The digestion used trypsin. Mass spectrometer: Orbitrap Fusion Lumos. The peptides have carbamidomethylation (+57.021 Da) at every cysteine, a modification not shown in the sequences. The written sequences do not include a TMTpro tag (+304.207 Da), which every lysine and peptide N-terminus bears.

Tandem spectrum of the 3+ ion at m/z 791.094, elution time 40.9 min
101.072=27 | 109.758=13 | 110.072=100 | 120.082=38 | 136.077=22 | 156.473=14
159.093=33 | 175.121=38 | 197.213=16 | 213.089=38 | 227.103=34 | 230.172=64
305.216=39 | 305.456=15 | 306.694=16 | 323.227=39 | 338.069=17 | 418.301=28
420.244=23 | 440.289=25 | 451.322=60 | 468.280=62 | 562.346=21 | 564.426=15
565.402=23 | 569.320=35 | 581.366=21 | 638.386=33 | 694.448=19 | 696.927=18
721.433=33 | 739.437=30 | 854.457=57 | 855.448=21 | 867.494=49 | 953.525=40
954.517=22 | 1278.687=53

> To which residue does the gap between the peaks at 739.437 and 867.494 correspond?
The two peaks differ by 128.057; this matches glutamine (Q), residue mass 128.059.

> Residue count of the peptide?
The peptide is 19 residues long.

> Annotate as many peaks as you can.
| m/z | ion |
|---|---|
| 101.072 | Imm-Q |
| 110.072 | Imm-H |
| 136.077 | Imm-Y |
| 175.121 | y(1) |
| 213.089 | int PD |
| 227.103 | int PE |
| 305.216 | whole tag |
| 440.289 | a(1) |
| 468.280 | b(1) |
| 569.320 | y(5) |
| 581.366 | b(2) |
| 638.386 | b(3) |
| 721.433 | b(4)-H2O |
| 739.437 | b(4) |
| 854.457 | y(8) |
| 867.494 | b(5) |
| 953.525 | y(9) |
| 1278.687 | y(12) |

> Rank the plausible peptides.
YLGTQPEPDIVGLDSGHIR
Match confidence: 99%

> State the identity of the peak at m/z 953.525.
The signal at m/z 953.525 is annotated y(9): the last 9 residues (VGLDSGHIR), charge 1+.

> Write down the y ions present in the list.
y1, y5, y8, y9 and y12.

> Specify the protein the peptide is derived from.
Thiosulfate sulfurtransferase (Tst, P52196), residues 188 to 206.